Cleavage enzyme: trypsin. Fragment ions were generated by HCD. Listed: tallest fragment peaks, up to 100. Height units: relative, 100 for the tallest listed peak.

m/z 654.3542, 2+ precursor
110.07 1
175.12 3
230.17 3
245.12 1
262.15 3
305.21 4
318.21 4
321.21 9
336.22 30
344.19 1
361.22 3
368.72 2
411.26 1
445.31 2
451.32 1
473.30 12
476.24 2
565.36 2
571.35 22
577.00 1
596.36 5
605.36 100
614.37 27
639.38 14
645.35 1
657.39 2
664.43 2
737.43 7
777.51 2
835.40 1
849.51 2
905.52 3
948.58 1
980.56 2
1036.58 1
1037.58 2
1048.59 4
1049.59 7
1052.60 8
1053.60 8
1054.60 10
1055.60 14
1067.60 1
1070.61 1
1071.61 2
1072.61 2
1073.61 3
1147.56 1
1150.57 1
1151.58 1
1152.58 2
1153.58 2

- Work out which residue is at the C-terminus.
  Arginine, i.e. R.

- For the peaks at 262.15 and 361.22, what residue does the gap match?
  A difference of 99.07 is observed; it matches valine (V), residue mass 99.07.

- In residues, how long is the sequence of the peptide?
  Number of residues: 9.

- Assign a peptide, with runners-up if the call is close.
  [TMTpro]-PAPS[Phospho]PIVSR
How sure: almost certain, 99%

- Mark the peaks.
  175.12 y1; 245.12 y2-17; 262.15 y2; 305.21 tag ion; 344.19 y3-17; 361.22 y3; 445.31 a2; 473.30 b2; 571.35 y5; 605.36 precursor-98(2+); 639.38 b4-98; 645.35 precursor-18(2+); 737.43 y7-98; 835.40 y7; 849.51 b6-98; 948.58 b7-98

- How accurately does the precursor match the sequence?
  Since the calculated m/z is 654.3558, the error works out to -2.5 ppm.